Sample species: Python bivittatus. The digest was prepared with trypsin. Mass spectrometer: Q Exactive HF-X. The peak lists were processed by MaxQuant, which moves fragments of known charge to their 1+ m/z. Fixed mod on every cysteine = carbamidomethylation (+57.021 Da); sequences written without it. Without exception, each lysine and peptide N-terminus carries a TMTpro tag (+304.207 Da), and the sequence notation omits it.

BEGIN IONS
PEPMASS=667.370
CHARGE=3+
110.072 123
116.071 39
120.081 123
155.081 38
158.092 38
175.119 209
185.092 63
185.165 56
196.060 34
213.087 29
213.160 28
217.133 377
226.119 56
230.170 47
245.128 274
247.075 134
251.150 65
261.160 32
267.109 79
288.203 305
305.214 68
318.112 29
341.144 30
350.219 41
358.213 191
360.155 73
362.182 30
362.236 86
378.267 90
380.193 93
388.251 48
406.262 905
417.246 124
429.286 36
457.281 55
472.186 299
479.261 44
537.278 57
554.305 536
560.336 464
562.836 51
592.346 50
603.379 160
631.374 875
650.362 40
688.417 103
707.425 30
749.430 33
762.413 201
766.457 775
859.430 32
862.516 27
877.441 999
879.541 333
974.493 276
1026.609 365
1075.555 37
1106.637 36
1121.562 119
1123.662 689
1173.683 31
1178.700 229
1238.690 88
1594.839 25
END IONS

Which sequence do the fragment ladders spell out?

In neutral form, the 3+ precursor at m/z 667.370 has a mass of 1999.088 Da.

y ladder (C-terminus first), start = water + proton (19.018):
y1 175.119: +156.101 = R
y2 288.203: +113.084 = L/I
y3 417.246: +129.043 = a gap consistent with E
y4 554.305: +137.059 = H
y6 766.457: +212.152 = a gap consistent with L/I + V
y7 879.541: +113.084 = L/I
y8 1026.609: +147.068 = F
y9 1123.662: +97.053 = P
y10 1238.690: +115.028 = D
y? 1594.839: +356.149 = a gap of unknown composition
The last y ion falls 405.26 short of MH+, which corresponds to T with the terminal +304.21

b series, read from the N-terminus, beginning at a proton (1.007):
b1 406.262: +405.255 = T with the terminal +304.21
b3 560.336: +154.074 = a gap consistent with G + P
b4 631.374: +71.038 = A
b5 762.413: +131.039 = M
b6 877.441: +115.028 = D
b7 974.493: +97.052 = P
b8 1121.562: +147.069 = F

Combined: T[154.074]AMDPFL[212.152]H[129.043]LR. These steps give only the mass of each gap. L = Leu or Ile.

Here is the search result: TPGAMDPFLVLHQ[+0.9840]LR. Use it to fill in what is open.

- PG: calculated 154.074, observed 154.074
- VL: calculated 212.152, observed 212.152
- Q[+0.9840]: calculated 129.043, observed 129.043
Calculated mass 1999.089 Da; observed 1999.088 Da.

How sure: 0.99
Fragment matches: 877.441 b(6); 406.262 b(1); 631.374 b(4); 766.457 y(6); 1123.662 y(9); 554.305 y(4); 560.336 b(3); 217.133 int PF-CO; 1026.609 y(8); 879.541 y(7); 288.203 y(2); 472.186 int PGAMD; 974.493 b(7); 245.128 int PF; 175.119 y(1); 762.413 b(5); 358.213 int PFL; 603.379 a(4); 247.075 int MD; 417.246 y(3); 110.072 immonium H; 120.081 immonium F; 1121.562 b(8); 380.193 int LHQ[+0.9840]; 378.267 a(1); 1238.690 y(10); 267.109 int HQ[+0.9840]; 360.155 int DPF; 305.214 tag ion; 251.150 int LH; 185.092 int DP-CO; 537.278 y(4)-NH3; 185.165 int LV-CO; 226.119 int PGA; 457.281 int PFLV; 479.261 int VLHQ[+0.9840]; 350.219 int VLH; 650.362 y(5)-NH3; 158.092 y(1)-NH3; 155.081 int PG; 1106.637 y(9)-NH3; 749.430 y(6)-NH3; 261.160 int FL; 859.430 b(6)-H2O; 707.425 int PFLVLH; 213.087 int DP; 318.112 int AMD; 213.160 int LV; 862.516 y(7)-NH3; 1594.839 y(14)